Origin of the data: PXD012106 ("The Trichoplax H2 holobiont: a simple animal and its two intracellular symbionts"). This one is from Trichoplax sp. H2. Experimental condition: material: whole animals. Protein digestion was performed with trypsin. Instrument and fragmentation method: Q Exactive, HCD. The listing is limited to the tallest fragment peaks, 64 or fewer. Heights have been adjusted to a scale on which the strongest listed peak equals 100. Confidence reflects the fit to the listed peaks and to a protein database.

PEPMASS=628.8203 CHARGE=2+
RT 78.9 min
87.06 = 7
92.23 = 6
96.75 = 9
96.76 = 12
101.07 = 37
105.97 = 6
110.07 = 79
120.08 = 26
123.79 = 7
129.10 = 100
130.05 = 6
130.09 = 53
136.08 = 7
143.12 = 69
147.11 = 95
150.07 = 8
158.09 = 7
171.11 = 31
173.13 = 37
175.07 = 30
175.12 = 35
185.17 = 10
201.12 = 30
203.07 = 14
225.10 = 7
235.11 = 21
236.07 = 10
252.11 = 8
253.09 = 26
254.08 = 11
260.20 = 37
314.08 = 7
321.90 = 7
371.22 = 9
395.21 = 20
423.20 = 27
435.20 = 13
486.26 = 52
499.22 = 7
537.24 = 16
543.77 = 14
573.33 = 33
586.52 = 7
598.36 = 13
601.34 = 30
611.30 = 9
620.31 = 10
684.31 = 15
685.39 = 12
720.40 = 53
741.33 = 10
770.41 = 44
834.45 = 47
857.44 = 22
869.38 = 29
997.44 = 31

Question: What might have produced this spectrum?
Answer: {"GIDHNFGQQLK": 0.99}

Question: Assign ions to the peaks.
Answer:
147.11 → y1
260.20 → y2
573.33 → y5
720.40 → y6
834.45 → y7
486.26 → y8^2+
543.77 → y9^2+
171.11 → b2
423.20 → b4
537.24 → b5
684.31 → b6
741.33 → b7
869.38 → b8
435.20 → b8^2+
997.44 → b9
499.22 → b9^2+
129.10 → y1-H2O
130.09 → y1-NH3
371.22 → y3-NH3
143.12 → a2
620.31 → p-NH3^2+
225.10 → int(DH-CO)
252.11 → int(HN)
253.09 → int(DH)
87.06 → imm N
101.07 → imm Q
110.07 → imm H
120.08 → imm F

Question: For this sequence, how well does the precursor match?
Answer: Error in ppm: -3.9 (calculated m/z 628.8227).